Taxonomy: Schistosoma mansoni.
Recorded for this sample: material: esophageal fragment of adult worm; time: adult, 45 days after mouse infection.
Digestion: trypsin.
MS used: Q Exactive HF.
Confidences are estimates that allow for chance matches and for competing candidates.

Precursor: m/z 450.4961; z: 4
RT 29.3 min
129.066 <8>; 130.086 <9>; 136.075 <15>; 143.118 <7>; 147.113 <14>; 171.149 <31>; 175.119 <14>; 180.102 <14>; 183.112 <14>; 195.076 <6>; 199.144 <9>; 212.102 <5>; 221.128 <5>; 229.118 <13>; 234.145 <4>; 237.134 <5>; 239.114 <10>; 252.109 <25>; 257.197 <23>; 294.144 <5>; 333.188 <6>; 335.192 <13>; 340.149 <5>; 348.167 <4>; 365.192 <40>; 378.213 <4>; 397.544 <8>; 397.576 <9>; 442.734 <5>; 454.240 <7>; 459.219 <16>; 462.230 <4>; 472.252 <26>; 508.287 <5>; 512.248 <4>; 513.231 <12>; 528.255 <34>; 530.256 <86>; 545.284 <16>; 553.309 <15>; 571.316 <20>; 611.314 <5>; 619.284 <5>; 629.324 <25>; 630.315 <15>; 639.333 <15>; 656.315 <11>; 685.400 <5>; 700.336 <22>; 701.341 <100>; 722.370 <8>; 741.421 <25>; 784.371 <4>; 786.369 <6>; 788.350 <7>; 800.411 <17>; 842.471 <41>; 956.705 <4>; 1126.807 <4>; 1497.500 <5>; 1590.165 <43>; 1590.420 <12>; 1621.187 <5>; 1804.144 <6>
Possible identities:
1. KTANDVVTQTGIVHTSK (confidence 99%)
Modifications: none
Formula: C76H131N23O27
Precursor error: -1.8 ppm
Cleavages seen: 9 of 16
Organism: Schistosoma mansoni
Order not fixed by the main ion series: K1-D5, V7-Q9, G11-I12
Fragment annotation:
130.086 y1-NH3
147.113 y1
234.145 y2
335.192 y3
454.240 y4-H2O
472.252 y4
512.248 b5-H2O
513.231 b5-NH3
530.256 b5
553.309 y5-H2O
571.316 y5
611.314 b6-H2O
629.324 b6
741.421 y7
842.471 y8